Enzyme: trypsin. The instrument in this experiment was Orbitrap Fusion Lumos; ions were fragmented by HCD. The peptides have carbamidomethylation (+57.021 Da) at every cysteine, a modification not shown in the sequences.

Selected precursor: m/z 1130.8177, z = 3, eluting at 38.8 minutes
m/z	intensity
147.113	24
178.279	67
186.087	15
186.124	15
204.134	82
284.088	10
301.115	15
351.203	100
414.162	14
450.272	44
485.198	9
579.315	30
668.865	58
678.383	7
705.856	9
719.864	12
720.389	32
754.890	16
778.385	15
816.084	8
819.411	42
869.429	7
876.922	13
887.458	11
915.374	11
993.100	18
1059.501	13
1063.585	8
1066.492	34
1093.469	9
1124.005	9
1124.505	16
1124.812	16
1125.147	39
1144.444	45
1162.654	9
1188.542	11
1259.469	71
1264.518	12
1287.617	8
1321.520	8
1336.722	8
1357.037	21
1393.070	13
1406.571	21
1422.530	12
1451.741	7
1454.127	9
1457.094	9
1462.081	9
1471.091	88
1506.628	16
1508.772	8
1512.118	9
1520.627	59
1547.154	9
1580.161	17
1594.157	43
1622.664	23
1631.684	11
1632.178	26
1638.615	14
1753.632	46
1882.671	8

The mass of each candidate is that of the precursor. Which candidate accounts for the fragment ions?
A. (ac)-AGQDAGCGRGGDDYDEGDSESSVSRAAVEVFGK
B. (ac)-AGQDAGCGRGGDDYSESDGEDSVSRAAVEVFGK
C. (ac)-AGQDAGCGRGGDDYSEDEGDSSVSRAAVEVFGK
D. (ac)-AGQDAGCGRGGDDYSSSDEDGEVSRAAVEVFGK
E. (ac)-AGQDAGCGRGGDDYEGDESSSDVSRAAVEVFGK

Chosen: C ((ac)-AGQDAGCGRGGDDYSEDEGDSSVSRAAVEVFGK). The b and y ion matches total 25 for A, 25 for B, 33 for C, 23 for D and 24 for E.

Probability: 99%
Peak assignments: 351.203 y3; 1471.091 b29²⁺; 204.134 y2; 1259.469 b13; 1520.627 b30²⁺; 668.865 y13²⁺; 1753.632 b17; 1144.444 b12; 450.272 y4; 1594.157 b31²⁺; 819.411 y16²⁺; 1125.147 prec-NH3³⁺; 1066.492 y20²⁺; 579.315 y5; 147.113 y1; 1622.664 b32²⁺; 1357.037 b27²⁺; 1406.571 b28²⁺; 1124.505 y21²⁺ 13C; 754.890 y15²⁺; 1124.812 prec-H2O³⁺; 186.087 internal GQ; 186.124 y2-H2O; 301.115 internal GQD; 1638.615 b16; 414.162 b4; 876.922 y17²⁺; 1422.530 b14; 915.374 b9; 1162.654 y11; 1124.005 y21²⁺; 1512.118 b30-NH3²⁺; 1462.081 b29-H2O²⁺; 485.198 b5; 1508.772 y15; 1882.671 b18; 1336.722 y13; 1063.585 y10; 1321.520 b26²⁺; 678.383 y6; 1451.741 y14